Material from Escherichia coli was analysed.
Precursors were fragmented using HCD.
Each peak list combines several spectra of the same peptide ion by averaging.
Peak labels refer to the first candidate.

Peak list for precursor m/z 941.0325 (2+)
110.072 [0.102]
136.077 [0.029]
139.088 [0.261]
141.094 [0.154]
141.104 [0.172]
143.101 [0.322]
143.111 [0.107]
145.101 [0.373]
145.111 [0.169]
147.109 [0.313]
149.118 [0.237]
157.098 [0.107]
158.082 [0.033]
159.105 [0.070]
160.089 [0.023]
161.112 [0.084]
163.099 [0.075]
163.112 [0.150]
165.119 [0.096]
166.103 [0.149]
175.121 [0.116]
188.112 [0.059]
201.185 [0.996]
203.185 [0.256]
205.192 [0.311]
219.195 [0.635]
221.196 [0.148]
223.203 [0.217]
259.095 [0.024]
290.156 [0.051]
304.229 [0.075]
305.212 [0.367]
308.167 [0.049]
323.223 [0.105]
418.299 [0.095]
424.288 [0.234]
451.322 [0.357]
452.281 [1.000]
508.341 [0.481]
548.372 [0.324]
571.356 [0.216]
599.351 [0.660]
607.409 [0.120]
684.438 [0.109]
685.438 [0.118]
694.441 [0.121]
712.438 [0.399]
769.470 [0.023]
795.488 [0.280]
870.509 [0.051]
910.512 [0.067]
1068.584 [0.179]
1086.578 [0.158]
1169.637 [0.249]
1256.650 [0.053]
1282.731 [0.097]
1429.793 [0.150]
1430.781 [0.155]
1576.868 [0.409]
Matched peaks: 451.32 y1, 508.34 y2, 607.41 y3, 694.44 y4, 795.49 y5, 910.51 y6, 1068.58 y8, 1169.64 y9, 1282.73 y10, 1429.79 y11, 452.28 b1, 599.35 b2, 712.44 b3, 870.51 b5, 1086.58 b7, 1256.65 b9-H2O, 424.29 a1, 571.36 a2, 684.44 a3, 157.10 internal-VG, 305.21 intact tag, 1430.78 y11 iso1
Likeliest peptide: (+304.21)-FFITGTDTSVGK(+304.21)
Posterior probability: 99%
Molecular formula: C72[13C]14H137N19[15N]2O25
Calculated monoisotopic mass: 1880.0505 Da
Bond coverage: 11 of 11
From protein: ATP-dependent dethiobiotin synthetase BioD 2 (bioD2, P0A6E9)
Protein positions: 5-16